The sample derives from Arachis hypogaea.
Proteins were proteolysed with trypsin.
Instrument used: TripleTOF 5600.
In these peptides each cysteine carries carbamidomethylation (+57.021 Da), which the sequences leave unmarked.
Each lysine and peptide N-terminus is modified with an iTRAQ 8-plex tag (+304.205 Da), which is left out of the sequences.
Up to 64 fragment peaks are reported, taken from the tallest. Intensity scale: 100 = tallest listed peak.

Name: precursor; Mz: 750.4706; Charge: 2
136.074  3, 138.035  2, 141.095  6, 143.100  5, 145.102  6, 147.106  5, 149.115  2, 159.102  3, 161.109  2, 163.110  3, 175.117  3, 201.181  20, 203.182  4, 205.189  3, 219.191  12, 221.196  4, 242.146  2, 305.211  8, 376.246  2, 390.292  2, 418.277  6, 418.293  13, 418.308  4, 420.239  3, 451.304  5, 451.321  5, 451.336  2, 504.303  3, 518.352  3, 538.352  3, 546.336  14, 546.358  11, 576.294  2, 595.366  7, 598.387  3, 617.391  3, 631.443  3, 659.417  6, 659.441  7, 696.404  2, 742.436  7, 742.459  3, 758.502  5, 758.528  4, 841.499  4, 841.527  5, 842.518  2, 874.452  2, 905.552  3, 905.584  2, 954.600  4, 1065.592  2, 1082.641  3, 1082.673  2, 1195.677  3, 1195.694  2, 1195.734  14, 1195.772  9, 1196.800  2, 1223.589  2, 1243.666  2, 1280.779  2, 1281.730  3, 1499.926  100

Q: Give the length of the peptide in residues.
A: It contains 8 residues.

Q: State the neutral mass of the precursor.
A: It is 1498.927 Da, since (m/z − 1.00728) × 2 gives that value.

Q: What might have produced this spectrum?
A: LQIVFGSK, secure, 99%

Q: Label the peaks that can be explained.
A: 305.211 -> cleaved tag, 418.293 -> b1, 451.321 -> y1, 518.352 -> a2, 538.352 -> y2, 546.358 -> b2, 595.366 -> y3, 631.443 -> a3, 659.441 -> b3, 742.436 -> y4, 758.502 -> b4, 841.499 -> y5, 905.584 -> b5, 954.600 -> y6, 1082.641 -> y7

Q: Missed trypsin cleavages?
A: The peptide contains none.